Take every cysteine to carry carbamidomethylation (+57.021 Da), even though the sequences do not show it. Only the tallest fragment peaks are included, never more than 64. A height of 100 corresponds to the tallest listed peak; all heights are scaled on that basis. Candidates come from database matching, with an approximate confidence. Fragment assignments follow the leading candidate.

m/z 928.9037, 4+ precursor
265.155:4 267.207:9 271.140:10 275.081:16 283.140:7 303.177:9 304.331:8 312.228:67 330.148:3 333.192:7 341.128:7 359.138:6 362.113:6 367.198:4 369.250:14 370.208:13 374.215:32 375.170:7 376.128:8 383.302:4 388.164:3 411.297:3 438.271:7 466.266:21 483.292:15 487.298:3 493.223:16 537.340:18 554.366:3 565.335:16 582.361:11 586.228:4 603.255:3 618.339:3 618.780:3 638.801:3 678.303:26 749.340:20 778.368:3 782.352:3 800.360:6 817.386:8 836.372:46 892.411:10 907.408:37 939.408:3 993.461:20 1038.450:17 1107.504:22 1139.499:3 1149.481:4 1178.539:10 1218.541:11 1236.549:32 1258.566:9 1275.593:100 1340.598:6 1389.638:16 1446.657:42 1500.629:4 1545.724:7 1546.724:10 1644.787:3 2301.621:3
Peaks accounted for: 333.192 y2 +WK | 493.223 y3 +C | 678.303 y5 +GQ | 749.340 y6 +A | 836.372 y7 +S | 907.408 y8 +A | 1038.450 y9 +M | 1139.499 y10 +T | 1236.549 y11 +P | 618.780 y11^2 | 1149.481 y20^2 | 375.170 b3 +TIC | 817.386 b7 | 1218.541 y11-H2O | 800.360 b7-NH3 | 283.140 int. PGQ | 330.148 int. PTM | 341.128 int. CPT-H2O | 359.138 int. CPT | 362.113 int. SNC | 376.128 int. CNT | 388.164 int. ICN
Shortlist:
1. TICNTNLCPGQRPCQDSLSNCPTMASAGQCWK | 0.90
PTMs: only the fixed ones
Chemical formula: C148H238N48O52S6
Theoretical neutral mass: 3711.5779 Da
Error: +2.1 ppm
Measured neutral mass: 3711.586 Da

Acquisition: Enzyme used for proteolysis: trypsin. MS used: Q Exactive.